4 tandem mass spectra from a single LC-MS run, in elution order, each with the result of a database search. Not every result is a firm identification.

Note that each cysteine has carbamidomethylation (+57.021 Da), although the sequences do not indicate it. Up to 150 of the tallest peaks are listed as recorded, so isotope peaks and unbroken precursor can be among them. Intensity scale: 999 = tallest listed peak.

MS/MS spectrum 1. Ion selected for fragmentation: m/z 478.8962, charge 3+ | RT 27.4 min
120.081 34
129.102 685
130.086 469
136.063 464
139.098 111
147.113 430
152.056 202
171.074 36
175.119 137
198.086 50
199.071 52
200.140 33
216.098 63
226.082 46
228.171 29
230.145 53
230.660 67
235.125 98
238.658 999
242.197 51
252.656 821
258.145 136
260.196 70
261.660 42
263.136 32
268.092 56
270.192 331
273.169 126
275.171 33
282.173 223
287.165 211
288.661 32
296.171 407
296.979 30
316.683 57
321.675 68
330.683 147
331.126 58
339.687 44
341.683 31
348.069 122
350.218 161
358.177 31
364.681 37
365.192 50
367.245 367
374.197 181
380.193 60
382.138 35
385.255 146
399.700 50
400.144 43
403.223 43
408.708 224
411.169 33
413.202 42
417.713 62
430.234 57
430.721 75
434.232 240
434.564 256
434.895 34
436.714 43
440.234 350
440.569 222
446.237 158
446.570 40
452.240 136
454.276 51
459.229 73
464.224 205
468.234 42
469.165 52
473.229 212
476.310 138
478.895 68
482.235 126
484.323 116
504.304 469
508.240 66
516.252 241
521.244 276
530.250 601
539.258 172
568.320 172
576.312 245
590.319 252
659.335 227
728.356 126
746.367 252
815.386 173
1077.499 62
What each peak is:
- 147.113: y1
- 260.196: y2
- 590.319: y5
- 270.192: b2
- 367.245: b3
- 504.304: b4
- 252.656: b4++
- 296.171: b5++
- 339.687: b6++
- 129.102: y1-H2O
- 130.086: y1-NH3
- 659.335: y6-H3PO4
- 746.367: y7-H3PO4
- 350.218: b3-NH3
- 175.119: b3-H2O++
- 287.165: b5-H2O++
- 330.683: b6-H2O++
- 374.197: b7-H3PO4++
- 417.713: b8-H3PO4++
- 482.235: b9-H3PO4++
- 1077.499: b10-H3PO4
- 539.258: b10-H3PO4++
- 242.197: a2
- 476.310: a4
- 446.237: parent-H3PO4+++
- 478.895: parent+++
- 331.126: internal SEN
- 446.570: parent-H3PO4+++ iso1
Candidate: RLPHSSS(+79.97)SENIK
How sure: medium
Runners-up: RLPHSS(+79.97)SSENIK (very low)
The doubt is over which residue is modified.
Precursor neutral mass: 1433.667 Da

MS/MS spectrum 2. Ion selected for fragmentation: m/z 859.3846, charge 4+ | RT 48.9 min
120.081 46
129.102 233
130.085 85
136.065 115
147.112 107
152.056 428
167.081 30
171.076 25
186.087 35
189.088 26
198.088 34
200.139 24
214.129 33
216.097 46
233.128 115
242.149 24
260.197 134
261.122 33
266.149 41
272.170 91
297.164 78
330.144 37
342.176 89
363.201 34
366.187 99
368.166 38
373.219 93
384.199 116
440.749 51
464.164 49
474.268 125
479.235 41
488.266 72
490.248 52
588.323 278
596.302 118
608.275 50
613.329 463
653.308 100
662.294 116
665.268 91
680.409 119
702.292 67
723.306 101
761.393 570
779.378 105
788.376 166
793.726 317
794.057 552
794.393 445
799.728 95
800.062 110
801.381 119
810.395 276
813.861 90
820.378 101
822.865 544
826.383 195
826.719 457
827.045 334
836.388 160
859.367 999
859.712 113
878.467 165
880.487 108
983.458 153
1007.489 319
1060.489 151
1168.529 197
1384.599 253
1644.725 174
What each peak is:
- 342.176: y3
- 479.235: y4
- 608.275: y5
- 723.306: y6
- 836.388: y7
- 983.458: y8
- 1168.529: y10
- 1384.599: y12
- 1644.725: y14
- 822.865: y14++
- 200.139: b2
- 613.329: b6
- 813.861: y14-H2O++
- 596.302: b6-NH3
- 878.467: b9-H3PO4
- 488.266: b10-H3PO4++
- 120.081: imm F
Candidate: KADVQAPVS(+79.97)PSETSQANPYSEGQFLDEHHSV
How sure: medium
Precursor neutral mass: 3433.509 Da

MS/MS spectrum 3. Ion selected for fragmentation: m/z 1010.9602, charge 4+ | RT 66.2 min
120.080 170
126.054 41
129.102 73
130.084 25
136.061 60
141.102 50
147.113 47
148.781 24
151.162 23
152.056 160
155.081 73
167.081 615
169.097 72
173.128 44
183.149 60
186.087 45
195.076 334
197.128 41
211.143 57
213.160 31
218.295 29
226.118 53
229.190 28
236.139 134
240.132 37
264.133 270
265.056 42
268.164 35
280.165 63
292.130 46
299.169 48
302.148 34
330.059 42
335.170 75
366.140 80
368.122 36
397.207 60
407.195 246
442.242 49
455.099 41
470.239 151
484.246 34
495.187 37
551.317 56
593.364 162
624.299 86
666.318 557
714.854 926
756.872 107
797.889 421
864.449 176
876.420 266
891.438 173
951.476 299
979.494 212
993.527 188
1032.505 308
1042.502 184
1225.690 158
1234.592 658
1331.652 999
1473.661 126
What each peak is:
- 147.113: y1
- 551.317: y5
- 864.449: y8
- 951.476: y9
- 1234.592: y12
- 1331.652: y13
- 714.854: y14++
- 368.122: b3
- 1473.661: b13
- 129.102: y1-H2O
- 130.084: y1-NH3
- 797.889: y16-H3PO4++
- 1032.505: y21-H3PO4++
- 593.364: b6-H3PO4
- 891.438: b17-H3PO4++
- 173.128: a2
- 141.102: internal PA-CO
- 155.081: internal PG
- 169.097: internal PA
- 183.149: internal PI-CO
- 211.143: internal PI
- 265.056: internal S(+79.97)P
- 268.164: internal LPG
- 292.130: internal GFS
- 302.148: internal PGF
- 407.195: internal PPPD
- 470.239: internal PGFPA
- 120.080: imm F
Candidate: SLS(+79.97)PILPGRHS(+79.97)PAPPPDPGFPAPS(+79.97)PPPADSPSEGFSLK
How sure: medium
Runners-up: S(+79.97)LSPILPGRHS(+79.97)PAPPPDPGFPAPS(+79.97)PPPADSPSEGFSLK (very low)
The doubt is over which residue is modified.
Precursor neutral mass: 4039.812 Da

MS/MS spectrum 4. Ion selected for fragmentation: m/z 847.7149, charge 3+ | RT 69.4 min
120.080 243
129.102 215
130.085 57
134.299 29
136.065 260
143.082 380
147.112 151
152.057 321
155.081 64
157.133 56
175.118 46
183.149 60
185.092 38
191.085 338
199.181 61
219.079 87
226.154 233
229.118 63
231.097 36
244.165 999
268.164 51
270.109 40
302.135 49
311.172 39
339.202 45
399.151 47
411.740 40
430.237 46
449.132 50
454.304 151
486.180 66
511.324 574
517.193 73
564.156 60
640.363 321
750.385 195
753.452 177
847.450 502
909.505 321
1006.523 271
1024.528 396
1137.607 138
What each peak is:
- 147.112: y1
- 244.165: y2
- 454.304: y4
- 511.324: y5
- 640.363: y6
- 753.452: y7
- 219.079: b2
- 449.132: b4
- 564.156: b5
- 129.102: y1-H2O
- 130.085: y1-NH3
- 226.154: y2-H2O
- 411.740: y8-H3PO4++
- 909.505: y9-H3PO4
- 1024.528: y10-H3PO4
- 1137.607: y11-H3PO4
- 191.085: a2
- 143.082: internal AA
- 155.081: internal GP
- 229.118: internal LD
- 231.097: internal TE
- 268.164: internal GPL
- 302.135: internal TEA
Candidate: SMDDDSGLTEAALLDSS(+79.97)LEGPLPK
How sure: low
Runners-up: SMDDDSGLTEAALLDS(+79.97)SLEGPLPK (low)
The doubt is over which residue is modified.
Precursor neutral mass: 2540.123 Da

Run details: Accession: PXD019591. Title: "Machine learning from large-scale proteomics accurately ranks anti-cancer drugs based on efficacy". Source organism: Homo sapiens. Recorded for this sample: material: cancer cell line. For digestion, trypsin was used. The measurements were made on Q Exactive Plus.